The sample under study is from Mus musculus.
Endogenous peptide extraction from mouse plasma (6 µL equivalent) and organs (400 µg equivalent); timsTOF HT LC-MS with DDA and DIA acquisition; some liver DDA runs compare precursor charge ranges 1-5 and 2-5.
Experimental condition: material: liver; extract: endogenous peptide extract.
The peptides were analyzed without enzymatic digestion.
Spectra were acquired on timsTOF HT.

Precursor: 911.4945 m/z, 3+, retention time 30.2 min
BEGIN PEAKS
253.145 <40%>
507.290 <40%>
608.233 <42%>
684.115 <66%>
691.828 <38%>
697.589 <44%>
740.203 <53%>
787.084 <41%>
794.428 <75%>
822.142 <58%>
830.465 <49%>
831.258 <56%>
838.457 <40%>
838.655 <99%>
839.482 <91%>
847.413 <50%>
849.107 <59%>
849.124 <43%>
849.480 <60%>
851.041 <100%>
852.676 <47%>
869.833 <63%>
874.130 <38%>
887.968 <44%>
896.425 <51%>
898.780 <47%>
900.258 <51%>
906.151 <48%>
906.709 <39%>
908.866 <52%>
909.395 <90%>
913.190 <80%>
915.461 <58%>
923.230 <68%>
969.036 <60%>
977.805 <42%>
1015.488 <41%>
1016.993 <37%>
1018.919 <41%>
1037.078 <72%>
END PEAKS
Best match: GTSKESAMKTYVEKVDELKKKYGI (uncertain)
Precursor neutral mass: 2731.462 Da
Assigned peaks: no ion series assigned